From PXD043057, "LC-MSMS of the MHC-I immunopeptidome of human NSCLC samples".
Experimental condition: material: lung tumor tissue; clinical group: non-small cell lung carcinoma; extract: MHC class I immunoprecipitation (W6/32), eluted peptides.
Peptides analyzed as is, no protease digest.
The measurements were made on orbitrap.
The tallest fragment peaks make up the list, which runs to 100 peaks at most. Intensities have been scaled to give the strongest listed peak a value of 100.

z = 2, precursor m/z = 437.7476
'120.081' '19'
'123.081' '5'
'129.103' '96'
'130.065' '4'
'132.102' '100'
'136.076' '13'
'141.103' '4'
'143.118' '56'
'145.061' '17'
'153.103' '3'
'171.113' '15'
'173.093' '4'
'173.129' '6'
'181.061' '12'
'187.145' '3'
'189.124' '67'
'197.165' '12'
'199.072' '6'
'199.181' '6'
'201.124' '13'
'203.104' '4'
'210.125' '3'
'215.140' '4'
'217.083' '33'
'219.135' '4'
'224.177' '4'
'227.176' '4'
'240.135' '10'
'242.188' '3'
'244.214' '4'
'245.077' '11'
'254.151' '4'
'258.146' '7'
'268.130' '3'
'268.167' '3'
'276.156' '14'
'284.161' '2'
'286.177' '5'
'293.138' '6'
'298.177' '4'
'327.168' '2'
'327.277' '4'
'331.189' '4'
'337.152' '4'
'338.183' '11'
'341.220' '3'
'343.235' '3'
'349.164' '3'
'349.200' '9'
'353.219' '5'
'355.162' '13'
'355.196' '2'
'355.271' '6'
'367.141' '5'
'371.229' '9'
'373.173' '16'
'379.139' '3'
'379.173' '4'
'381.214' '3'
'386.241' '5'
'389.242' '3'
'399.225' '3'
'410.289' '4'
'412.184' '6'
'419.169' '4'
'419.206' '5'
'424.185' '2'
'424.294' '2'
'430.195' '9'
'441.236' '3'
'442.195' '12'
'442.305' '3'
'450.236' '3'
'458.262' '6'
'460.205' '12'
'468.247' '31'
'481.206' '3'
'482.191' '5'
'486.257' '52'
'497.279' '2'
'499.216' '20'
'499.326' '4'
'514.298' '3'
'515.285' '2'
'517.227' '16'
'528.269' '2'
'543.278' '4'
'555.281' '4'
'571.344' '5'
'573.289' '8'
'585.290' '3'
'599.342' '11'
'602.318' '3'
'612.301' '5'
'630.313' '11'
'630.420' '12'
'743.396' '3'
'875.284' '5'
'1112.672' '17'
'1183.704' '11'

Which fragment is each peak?
132.102: y1, 171.113: y2-H2O, 189.124: y2, 217.083: a2, 245.077: b2, 258.146: y3-H2O, 276.156: y3, 355.162: b3-H2O, 355.271: internal KII, 371.229: y4-H2O, 373.173: b3, 389.242: y4, 442.305: internal KIIS, 458.262: a4, 468.247: b4-H2O, 486.257: b4, 571.344: a5, 599.342: b5, 630.420: y6, 743.396: b7

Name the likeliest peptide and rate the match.
DEKIISGL (very strong)

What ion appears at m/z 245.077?
What appears at m/z 245.077 is b2, namely the first 2 residues (DE), charge 1+.

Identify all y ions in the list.
y1, y2, y3, y4 and y6.

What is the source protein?
F-box/WD repeat-containing protein 11 (FBXW11, Q9UKB1), residues 250 to 257.